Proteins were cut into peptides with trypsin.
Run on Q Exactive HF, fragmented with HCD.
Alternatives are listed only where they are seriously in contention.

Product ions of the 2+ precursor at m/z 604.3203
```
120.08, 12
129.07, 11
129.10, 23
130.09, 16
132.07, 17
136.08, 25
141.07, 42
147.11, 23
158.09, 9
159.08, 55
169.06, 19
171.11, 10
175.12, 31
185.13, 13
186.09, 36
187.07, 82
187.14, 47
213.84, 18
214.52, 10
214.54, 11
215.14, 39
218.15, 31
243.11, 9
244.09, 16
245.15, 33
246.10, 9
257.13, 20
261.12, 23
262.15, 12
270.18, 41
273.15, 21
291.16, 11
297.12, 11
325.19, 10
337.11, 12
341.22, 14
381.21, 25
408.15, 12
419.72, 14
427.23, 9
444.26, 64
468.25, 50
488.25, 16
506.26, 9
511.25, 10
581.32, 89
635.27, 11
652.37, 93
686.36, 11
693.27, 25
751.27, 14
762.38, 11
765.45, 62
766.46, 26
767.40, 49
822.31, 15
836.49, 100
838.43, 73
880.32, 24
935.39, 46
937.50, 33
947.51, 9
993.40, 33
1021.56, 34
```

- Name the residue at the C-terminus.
  Residue: lysine (K).

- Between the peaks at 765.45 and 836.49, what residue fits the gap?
  Here the gap is 71.04, a match for alanine (A) with its residue mass of 71.04.

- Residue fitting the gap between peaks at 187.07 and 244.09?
  The peaks are 57.02 apart, matching glycine (G) with residue mass 57.02.

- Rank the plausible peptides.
  GEGQALALSYAK - 0.99

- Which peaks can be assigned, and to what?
  y1 147.11 | y2 218.15 | y3 381.21 | y4 468.25 | y6 652.37 | y7 765.45 | y8 836.49 | y10 1021.56 | b2 187.07 | b3 244.09 | y1-H2O 129.10 | y1-NH3 130.09 | b2-H2O 169.06 | a2 159.08 | internal GQ-CO 158.09 | internal AL 185.13 | internal GQ 186.09 | internal GQA 257.13 | imm(Y) 136.08

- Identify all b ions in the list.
  b2 and b3.

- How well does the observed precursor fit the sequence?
  By calculation the m/z is 604.3195, which means an error of +1.3 ppm.

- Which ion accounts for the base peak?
  m/z 836.49 corresponds to y8, i.e. the last 8 residues (ALALSYAK), charge 1+.

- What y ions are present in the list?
  y1, y2, y3, y4, y6, y7, y8 and y10.